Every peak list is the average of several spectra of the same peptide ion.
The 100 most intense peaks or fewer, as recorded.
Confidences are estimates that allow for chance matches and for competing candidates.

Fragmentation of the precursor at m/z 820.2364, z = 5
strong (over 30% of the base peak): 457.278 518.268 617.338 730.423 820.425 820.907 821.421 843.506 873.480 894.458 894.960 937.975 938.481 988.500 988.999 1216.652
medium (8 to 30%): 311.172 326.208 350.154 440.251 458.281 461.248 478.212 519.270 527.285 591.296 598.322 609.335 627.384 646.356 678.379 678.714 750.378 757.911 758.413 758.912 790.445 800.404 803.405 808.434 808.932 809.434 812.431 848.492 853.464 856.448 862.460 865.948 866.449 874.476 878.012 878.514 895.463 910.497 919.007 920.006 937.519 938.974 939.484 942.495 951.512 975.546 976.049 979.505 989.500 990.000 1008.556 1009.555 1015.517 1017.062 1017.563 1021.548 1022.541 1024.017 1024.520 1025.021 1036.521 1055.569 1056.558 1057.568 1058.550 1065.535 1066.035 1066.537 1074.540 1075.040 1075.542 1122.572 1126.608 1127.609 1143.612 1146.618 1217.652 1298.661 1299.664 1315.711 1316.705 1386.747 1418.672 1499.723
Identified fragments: 457.278 [y4]; 627.384 [y6]; 790.445 [y7]; 937.519 [y8]; 1008.556 [y9]; 1216.652 [y11]; 1315.711 [y12]; 1386.747 [y13]; 757.911 [y15 2+]; 808.434 [y16 2+]; 865.948 [y17 2+]; 894.458 [y18 2+]; 937.975 [y19 2+]; 988.500 [y20 2+]; 1024.017 [y21 2+]; 1074.540 [y22 2+]; 350.154 [b3]; 478.212 [b4]; 591.296 [b5]; 942.495 [b8]; 1055.569 [b9]; 1126.608 [b10]; 1298.661 [b12]; 862.460 [b16 2+]; 919.007 [b17 2+]; 975.546 [b18 2+]; 440.251 [y4-NH3]; 1065.535 [y22-H2O 2+]; 1122.572 [y23-NH3 2+]; 853.464 [b16-H2O 2+]; 910.497 [b17-NH3 2+]; 1017.062 [b19-H2O 2+]; 1146.618 [b22-H2O 2+]; 311.172 [int. PNV]; 458.281 [y4 isotope]; 758.413 [y15 2+ isotope]; 758.912 [y15 2+ 2nd isotope]; 808.932 [y16 2+ isotope]; 809.434 [y16 2+ 2nd isotope]; 866.449 [y17 2+ isotope]; 894.960 [y18 2+ isotope]; 895.463 [y18 2+ 2nd isotope]; 938.481 [y19 2+ isotope]; 938.974 [y19 2+ 2nd isotope]; 939.484 [y19 2+ 3rd isotope]; 976.049 [b18 2+ isotope]; 988.999 [y20 2+ isotope]; 989.500 [y20 2+ 2nd isotope]; 990.000 [y20 2+ 3rd isotope]; 1009.555 [y9 isotope]; 1017.563 [b19-H2O 2+ isotope]; 1024.520 [y21 2+ isotope]; 1025.021 [y21 2+ 2nd isotope]; 1056.558 [b9 isotope]; 1057.568 [b9 2nd isotope]; 1066.035 [y22-H2O 2+ isotope]; 1066.537 [y22-H2O 2+ 2nd isotope]; 1075.040 [y22 2+ isotope]; 1075.542 [y22 2+ 2nd isotope]; 1127.609 [b10 isotope]; 1217.652 [y11 isotope]; 1299.664 [b12 isotope]; 1316.705 [y12 isotope]
Ranking:
* FMAQILTHIAGDKPVTILTATSGDTGAAVAHAFYGLPNVK, very high
Modified residues: none; Theoretical neutral mass: 4096.1456 Da; Explained intensity: 62%; Backbone bonds with an ion: 25 of 39

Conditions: Taxonomy: Escherichia coli. Fragmentation method: HCD.